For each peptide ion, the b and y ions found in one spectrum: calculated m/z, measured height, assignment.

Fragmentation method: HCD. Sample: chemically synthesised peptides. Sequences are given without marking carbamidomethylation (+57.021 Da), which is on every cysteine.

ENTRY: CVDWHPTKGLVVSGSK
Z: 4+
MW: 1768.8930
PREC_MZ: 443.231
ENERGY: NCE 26
Peak;m/z;RelativeIntensity;annotation
1;147.1128;188;y(1)
2;189.6028;42;y(4)++
3;234.1448;107;y(2)
4;239.1370;64;y(5)++
5;260.1064;207;b(2)
6;291.1663;164;y(3)
7;349.6394;152;b(5)++
8;358.2169;168;y(11)+++
9;375.1333;237;b(3)
10;378.1983;999;y(4)
11;403.9032;59;y(12)+++
12;431.8851;68;b(11)+++
13;465.9296;263;y(13)+++
14;477.2667;693;y(5)
15;488.2953;51;y(10)++
16;504.2719;818;y(14)+++
17;536.8217;667;y(11)++
18;576.3351;221;y(6)
19;597.7899;125;b(10)++
20;605.3511;67;y(12)++
21;647.3240;123;b(11)++
22;698.2715;105;b(5)
23;746.4407;134;y(8)

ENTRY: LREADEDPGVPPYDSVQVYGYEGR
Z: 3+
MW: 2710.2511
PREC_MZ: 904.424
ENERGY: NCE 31
Peak;m/z;RelativeIntensity;annotation
1;175.1190;53;y(1)
2;232.1404;95;y(2)
3;492.2251;24;b(9)++
4;524.2463;20;y(4)
5;581.2678;145;y(5)
6;585.2991;100;b(5)
7;714.3417;48;b(6)
8;744.3311;209;y(6)
9;766.8544;67;y(13)++
10;815.3808;999;y(14)++
11;829.3687;570;b(7)
12;843.3995;148;y(7)
13;971.4581;186;y(8)
14;983.4429;268;b(9)
15;1070.5265;42;y(9)
16;1082.5112;489;b(10)
17;1157.5586;115;y(10)
18;1272.5854;76;y(11)
19;1435.6488;61;y(12)
20;1532.7015;105;y(13)
21;1629.7544;108;y(14)

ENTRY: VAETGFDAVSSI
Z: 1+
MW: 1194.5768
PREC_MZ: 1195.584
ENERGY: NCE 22
Peak;m/z;RelativeIntensity;annotation
1;171.1128;4;b(2)
2;219.1339;2;y(2)
3;300.1554;8;b(3)
4;306.1660;8;y(3)
5;401.2031;19;b(4)
6;458.2245;23;b(5)
7;476.2715;13;y(5)
8;605.2930;101;b(6)
9;720.3199;238;b(7)
10;738.3668;33;y(7)
11;791.3570;556;b(8)
12;795.3883;61;y(8)
13;890.4254;999;b(9)
14;896.4360;109;y(9)
15;977.4575;227;b(10)
16;1025.4786;65;y(10)
17;1064.4895;111;b(11)
18;1096.5157;8;y(11)

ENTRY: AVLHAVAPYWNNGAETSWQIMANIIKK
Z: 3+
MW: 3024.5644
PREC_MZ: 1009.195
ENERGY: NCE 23
Peak;m/z;RelativeIntensity;annotation
1;147.1128;107;y(1)
2;171.1128;44;b(2)
3;275.2078;178;y(2)
4;388.2918;75;y(3)
5;421.2558;345;b(4)
6;492.2929;615;b(5)
7;501.3759;63;y(4)
8;591.3613;614;b(6)
9;615.4188;62;y(5)
10;622.8629;71;y(10)++
11;662.3984;999;b(7)
12;666.3788;75;y(11)++
13;686.4559;114;y(6)
14;697.3542;130;b(13)++
15;716.9027;109;y(12)++
16;732.8727;88;b(14)++
17;781.4240;99;y(13)++
18;797.3940;110;b(15)++
19;817.4964;180;y(7)
20;902.4747;78;y(16)++
21;922.5145;168;b(9)
22;930.5805;156;y(8)
23;1048.5028;72;b(19)++
24;1058.6390;182;y(9)
25;1108.5939;155;b(10)
26;1218.1124;258;y(21)++
27;1244.7184;123;y(10)
28;1267.6466;190;y(22)++
29;1303.1652;112;y(23)++
30;1331.7504;102;y(11)
31;1393.7012;105;b(13)
32;1432.7981;109;y(12)

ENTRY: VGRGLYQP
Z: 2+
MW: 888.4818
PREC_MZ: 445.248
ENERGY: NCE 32
Peak;m/z;RelativeIntensity;annotation
1;116.0706;999;y(1)
2;157.0972;5;b(2)
3;242.1555;13;b(5)++
4;244.1292;7;y(2)
5;313.1983;54;b(3)
6;323.6872;21;b(6)++
7;367.2032;4;y(6)++
8;370.2197;26;b(4)
9;483.3038;243;b(5)
10;646.3671;535;b(6)
11;774.4257;421;b(7)
12;790.4206;7;y(7)